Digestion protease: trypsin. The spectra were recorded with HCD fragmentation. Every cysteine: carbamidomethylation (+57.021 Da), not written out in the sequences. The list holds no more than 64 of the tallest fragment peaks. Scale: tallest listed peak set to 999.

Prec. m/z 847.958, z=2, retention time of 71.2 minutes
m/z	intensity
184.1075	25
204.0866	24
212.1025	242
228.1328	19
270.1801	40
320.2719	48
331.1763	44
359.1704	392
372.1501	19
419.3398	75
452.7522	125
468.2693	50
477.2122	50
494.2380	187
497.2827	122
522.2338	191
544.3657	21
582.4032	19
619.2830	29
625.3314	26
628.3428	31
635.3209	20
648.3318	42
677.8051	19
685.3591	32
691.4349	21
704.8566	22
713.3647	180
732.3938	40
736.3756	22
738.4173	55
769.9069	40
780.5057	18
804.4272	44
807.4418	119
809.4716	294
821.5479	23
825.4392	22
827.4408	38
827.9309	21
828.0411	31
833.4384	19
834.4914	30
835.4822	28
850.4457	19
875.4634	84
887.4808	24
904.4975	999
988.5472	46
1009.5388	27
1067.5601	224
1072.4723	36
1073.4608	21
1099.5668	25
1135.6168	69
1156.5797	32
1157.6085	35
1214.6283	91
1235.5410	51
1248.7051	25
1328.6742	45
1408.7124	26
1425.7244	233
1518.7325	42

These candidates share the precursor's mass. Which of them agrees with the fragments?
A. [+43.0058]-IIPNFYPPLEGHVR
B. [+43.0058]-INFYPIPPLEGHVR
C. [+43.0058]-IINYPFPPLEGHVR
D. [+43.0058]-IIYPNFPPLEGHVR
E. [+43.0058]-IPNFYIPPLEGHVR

Option A: [+43.0058]-IIPNFYPPLEGHVR. For the b and y ions, the match counts are 12 for A, 5 for B, 8 for C, 8 for D and 5 for E.

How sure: 90%
Interpreted peaks:
- 184.11: PN-28 internal
- 212.10: PN internal
- 270.18: b(2)
- 359.17: PNF internal
- 452.75: y(8)^2+
- 468.27: y(4)
- 522.23: PNFY internal
- 619.28: PNFYP internal
- 628.34: b(5)
- 704.86: y(12)-17^2+
- 713.36: y(12)^2+
- 769.91: y(13)^2+
- 807.44: y(7)
- 904.50: y(8)
- 1067.56: y(9)
- 1214.63: y(10)
- 1328.67: y(11)
- 1425.72: y(12)